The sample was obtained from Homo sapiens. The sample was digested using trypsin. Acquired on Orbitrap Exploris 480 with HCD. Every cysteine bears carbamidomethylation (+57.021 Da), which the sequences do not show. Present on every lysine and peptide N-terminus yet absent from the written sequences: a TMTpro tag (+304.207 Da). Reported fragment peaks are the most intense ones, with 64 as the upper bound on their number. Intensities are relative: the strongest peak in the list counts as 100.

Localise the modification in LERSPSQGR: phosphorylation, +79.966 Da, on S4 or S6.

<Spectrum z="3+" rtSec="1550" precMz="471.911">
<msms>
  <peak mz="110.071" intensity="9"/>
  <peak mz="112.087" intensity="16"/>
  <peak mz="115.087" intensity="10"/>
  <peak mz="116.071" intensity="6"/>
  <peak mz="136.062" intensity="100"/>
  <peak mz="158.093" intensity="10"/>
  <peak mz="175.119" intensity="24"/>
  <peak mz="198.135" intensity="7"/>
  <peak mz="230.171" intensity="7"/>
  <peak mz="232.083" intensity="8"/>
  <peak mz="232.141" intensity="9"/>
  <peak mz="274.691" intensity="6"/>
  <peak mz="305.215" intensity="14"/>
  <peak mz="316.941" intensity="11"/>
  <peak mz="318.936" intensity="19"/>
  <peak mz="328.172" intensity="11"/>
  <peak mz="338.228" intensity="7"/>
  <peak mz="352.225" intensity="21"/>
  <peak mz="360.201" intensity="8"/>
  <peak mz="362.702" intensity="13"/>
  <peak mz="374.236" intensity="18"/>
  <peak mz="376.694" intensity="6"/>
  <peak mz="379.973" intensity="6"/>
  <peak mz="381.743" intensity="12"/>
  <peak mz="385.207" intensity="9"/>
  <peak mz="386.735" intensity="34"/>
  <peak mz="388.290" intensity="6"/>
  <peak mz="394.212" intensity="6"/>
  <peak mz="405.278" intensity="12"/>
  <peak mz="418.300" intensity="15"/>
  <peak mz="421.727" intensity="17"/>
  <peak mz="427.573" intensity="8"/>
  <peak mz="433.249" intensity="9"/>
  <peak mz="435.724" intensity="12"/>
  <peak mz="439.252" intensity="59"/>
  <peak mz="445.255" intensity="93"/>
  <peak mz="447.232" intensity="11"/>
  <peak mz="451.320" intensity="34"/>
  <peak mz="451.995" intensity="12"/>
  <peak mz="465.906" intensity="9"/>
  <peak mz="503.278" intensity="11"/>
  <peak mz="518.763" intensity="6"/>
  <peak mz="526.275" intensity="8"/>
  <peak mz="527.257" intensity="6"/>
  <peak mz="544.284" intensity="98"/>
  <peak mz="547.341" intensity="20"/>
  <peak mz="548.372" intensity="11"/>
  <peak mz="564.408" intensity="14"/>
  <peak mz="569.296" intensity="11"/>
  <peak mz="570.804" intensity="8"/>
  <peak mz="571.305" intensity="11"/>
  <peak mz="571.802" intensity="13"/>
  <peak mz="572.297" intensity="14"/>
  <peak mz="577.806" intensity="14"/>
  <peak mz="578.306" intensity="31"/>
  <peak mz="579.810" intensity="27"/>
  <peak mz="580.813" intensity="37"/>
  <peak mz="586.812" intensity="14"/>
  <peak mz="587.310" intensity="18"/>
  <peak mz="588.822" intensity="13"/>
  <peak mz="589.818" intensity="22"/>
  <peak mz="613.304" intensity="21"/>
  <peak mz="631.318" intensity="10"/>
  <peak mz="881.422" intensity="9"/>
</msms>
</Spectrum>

It is S4, and not S6, that fits b4++ at 435.724, y4 at 447.232 and y5 at 544.284. The peptide is LERS(+79.97)PSQGR; the site is S4.

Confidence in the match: 0.99
Matched peaks: 175.119 -> y1, 232.141 -> y2, 360.201 -> y3, 447.232 -> y4, 544.284 -> y5, 418.300 -> b1, 547.341 -> b2, 352.225 -> b3++, 435.724 -> b4++, 158.093 -> y1-NH3, 526.275 -> y5-H2O, 527.257 -> y5-NH3, 613.304 -> y6-H3PO4, 385.207 -> y7-H3PO4++, 386.735 -> b4-H3PO4++, 518.763 -> b6-H2O++, 439.252 -> parent-H3PO4+++, 465.906 -> parent-H2O+++, 112.087 -> immonium R-NH3, 305.215 -> intact tag